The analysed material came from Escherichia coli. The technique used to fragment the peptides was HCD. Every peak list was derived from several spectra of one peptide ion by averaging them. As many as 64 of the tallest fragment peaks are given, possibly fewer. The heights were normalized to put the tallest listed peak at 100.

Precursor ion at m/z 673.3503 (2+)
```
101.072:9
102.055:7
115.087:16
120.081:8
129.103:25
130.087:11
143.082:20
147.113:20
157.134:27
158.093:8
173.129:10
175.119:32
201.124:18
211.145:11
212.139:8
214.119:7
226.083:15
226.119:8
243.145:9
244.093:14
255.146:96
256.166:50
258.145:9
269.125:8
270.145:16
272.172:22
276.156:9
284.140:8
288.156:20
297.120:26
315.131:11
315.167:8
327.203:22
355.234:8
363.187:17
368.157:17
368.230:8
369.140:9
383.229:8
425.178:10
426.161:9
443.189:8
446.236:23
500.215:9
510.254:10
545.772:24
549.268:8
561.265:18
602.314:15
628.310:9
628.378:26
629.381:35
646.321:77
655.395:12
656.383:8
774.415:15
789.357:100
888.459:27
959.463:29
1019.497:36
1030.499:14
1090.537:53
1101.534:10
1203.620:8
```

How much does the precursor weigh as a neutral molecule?
Neutral mass: 1344.686 Da; formula: (m/z − 1.00728) × 2.

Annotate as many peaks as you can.
imm E: 102.06
a2: 115.09
y1-H2O: 129.10
y1-NH3: 130.09
b2: 143.08
y1: 147.11
b3: 256.17
y2-H2O: 258.15
y2: 276.16
b4: 327.20
y3: 363.19
int. PWSE: 500.22
y8++: 510.25
y9++: 545.77
y4: 549.27
y10++: 602.31
y5-H2O: 628.31
y5: 646.32
y6: 774.42
y7: 888.46
y8: 1019.50
y9: 1090.54
y10: 1203.62

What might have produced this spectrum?
AAIAMNKPWSEK - high

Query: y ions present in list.
y1, y2, y3, y4, y5, y6, y7, y8, y9 and y10.

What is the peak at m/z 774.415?
mz=774.415; ion=y6; description=the last 6 residues (KPWSEK), charge 1+